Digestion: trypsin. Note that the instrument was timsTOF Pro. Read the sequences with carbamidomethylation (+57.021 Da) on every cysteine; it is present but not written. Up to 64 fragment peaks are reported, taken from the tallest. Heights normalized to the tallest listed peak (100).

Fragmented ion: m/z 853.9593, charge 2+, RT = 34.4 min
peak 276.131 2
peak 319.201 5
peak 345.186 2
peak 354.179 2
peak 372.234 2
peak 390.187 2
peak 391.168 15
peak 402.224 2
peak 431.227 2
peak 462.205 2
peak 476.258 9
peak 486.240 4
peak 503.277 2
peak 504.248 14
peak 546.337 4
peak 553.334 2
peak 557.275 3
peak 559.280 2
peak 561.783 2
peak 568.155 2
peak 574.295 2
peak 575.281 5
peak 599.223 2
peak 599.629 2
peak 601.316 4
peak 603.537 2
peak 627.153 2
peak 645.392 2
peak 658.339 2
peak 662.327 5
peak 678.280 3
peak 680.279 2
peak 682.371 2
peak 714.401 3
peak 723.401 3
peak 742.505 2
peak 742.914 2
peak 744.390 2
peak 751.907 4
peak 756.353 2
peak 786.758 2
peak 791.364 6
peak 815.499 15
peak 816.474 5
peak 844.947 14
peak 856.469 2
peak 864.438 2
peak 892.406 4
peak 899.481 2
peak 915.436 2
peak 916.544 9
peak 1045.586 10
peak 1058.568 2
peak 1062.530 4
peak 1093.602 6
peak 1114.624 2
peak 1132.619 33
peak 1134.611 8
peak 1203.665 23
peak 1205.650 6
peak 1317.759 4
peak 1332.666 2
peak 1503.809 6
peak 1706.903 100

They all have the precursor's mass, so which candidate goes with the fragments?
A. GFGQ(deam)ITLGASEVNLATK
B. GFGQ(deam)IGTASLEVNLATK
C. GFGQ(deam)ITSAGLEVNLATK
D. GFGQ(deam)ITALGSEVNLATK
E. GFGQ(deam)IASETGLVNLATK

GFGQ(deam)IASETGLVNLATK, candidate E. Number of matched b and y ions: 8 for A, 10 for B, 8 for C, 8 for D and 16 for E.

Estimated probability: 98%
Identified fragments:
| m/z | ion |
|---|---|
| 319.201 | y3 |
| 391.168 | b4 |
| 486.240 | b5-18 |
| 504.248 | b5 |
| 557.275 | b6-18 |
| 575.281 | b6 |
| 645.392 | y6 |
| 662.327 | b7 |
| 714.401 | y14-18^2 |
| 723.401 | y14^2 |
| 742.914 | y15-18^2 |
| 751.907 | y15^2 |
| 791.364 | b8 |
| 815.499 | y8 |
| 844.947 | parent-18^2 |
| 892.406 | b9 |
| 916.544 | y9 |
| 1045.586 | y10 |
| 1062.530 | b11 |
| 1114.624 | y11-18 |
| 1132.619 | y11 |
| 1203.665 | y12 |
| 1706.903 | parent |